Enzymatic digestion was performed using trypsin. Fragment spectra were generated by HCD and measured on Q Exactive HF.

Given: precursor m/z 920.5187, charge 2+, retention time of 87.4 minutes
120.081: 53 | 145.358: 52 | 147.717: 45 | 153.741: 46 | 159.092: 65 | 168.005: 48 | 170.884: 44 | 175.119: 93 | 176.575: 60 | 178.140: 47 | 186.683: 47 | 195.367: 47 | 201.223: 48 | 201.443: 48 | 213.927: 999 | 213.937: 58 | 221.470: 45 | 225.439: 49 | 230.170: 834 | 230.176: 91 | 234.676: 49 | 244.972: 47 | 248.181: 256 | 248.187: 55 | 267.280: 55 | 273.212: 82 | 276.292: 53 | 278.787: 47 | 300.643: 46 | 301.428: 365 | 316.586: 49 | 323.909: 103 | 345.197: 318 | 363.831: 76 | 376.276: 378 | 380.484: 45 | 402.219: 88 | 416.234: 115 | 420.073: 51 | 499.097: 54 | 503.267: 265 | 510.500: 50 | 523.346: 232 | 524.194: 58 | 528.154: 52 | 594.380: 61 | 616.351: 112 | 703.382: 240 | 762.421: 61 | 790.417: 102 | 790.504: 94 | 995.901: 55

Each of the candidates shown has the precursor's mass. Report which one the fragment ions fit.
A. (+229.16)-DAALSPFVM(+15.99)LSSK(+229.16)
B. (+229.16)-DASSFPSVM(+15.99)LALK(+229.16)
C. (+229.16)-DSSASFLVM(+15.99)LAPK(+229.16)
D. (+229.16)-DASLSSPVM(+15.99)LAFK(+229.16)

D ((+229.16)-DASLSSPVM(+15.99)LAFK(+229.16)). b and y ions matched: 3 for A, 4 for B, 2 for C and 9 for D.

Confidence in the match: 99%
Annotated peaks:
* 376.28 = y1
* 523.35 = y2
* 594.38 = y3
* 345.20 = b1
* 416.23 = b2
* 503.27 = b3
* 616.35 = b4
* 703.38 = b5
* 790.42 = b6
* 790.50 = y5-CH4SO
* 762.42 = a6
* 120.08 = Imm-F
* 230.17 = intact tag